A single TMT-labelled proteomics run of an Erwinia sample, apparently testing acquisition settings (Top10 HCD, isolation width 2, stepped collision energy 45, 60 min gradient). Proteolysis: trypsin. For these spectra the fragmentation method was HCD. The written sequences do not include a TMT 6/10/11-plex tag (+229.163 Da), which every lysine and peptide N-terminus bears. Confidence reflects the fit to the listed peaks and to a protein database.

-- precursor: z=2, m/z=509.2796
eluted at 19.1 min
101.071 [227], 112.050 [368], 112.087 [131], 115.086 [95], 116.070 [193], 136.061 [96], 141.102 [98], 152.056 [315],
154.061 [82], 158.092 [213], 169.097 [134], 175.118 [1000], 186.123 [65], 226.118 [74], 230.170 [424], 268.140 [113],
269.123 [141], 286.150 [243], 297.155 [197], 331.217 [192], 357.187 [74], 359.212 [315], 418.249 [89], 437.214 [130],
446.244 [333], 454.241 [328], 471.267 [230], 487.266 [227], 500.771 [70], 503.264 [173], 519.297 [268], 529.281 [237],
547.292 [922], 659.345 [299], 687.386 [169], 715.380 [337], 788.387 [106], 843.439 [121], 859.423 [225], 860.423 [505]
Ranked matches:
  ESTPAQR - 0.90
Modified residues: only the fixed ones; Calculated monoisotopic mass: 1016.5454 Da; Share of listed intensity explained: 70%; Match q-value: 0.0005; Order taken from the database: P4-A5
Fragment matches: 175.118: y1, 547.292: b3, 230.170: cleaved tag, 715.380: b5, 446.244: b2, 454.241: y4-NH3, 359.212: b1, 659.345: y6, 519.297: a3, 286.150: y2-NH3, 529.281: b3-H2O, 471.267: y4, 101.071: immonium Q, 158.092: y1-NH3, 297.155: PAQ internal, 331.217: a1, 687.386: a5, 169.097: PA internal, 112.087: immonium R-NH3, 843.439: b6, 141.102: PA-CO internal, 418.249: a2, 357.187: y3-NH3, 500.771: prec-NH3^2